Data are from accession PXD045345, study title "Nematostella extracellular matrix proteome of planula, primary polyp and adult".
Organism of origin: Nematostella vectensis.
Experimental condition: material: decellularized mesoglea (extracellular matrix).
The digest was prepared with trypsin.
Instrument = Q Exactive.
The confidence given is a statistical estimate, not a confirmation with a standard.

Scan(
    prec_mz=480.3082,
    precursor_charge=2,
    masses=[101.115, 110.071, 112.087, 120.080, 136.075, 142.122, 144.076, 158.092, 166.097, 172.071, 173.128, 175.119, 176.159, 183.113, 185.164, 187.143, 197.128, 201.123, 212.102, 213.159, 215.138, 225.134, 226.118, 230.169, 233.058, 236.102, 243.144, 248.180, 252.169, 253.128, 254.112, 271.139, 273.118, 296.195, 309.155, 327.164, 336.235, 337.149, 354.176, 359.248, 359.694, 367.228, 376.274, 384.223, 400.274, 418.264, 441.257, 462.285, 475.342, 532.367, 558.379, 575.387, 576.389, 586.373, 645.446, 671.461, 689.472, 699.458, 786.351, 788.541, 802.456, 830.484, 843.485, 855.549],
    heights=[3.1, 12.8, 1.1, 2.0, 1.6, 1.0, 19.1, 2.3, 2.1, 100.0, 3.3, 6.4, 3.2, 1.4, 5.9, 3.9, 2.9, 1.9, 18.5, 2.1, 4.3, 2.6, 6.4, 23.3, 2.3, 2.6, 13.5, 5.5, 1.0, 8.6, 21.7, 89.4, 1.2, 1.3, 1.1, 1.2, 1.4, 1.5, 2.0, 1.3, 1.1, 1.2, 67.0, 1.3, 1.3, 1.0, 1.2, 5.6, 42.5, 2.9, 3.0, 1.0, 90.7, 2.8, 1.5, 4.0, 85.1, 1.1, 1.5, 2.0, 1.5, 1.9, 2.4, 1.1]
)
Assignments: 144.076 -> a2; 172.071 -> b2; 173.128 -> TV-CO internal; 183.113 -> TV-H2O internal; 185.164 -> VI-CO internal; 187.143 -> IT-CO internal; 197.128 -> IT-H2O internal; 201.123 -> TV internal; 213.159 -> VI internal; 215.138 -> IT internal; 230.169 -> cleaved tag; 243.144 -> a3; 253.128 -> b3-H2O; 254.112 -> b3-NH3; 271.139 -> b3; 336.235 -> y4-H2O^2+; 359.248 -> y1-NH3; 376.274 -> y1; 384.223 -> b4; 475.342 -> y2; 558.379 -> y3-H2O; 576.389 -> y3; 671.461 -> y4-H2O; 689.472 -> y4; 788.541 -> y5
Putative peptide: NGVITVK[+229.1629]
Confidence: moderate
Not ruled out: NGVLTVK[+229.1629] (very low)
The sequence fits with Ile and with Leu.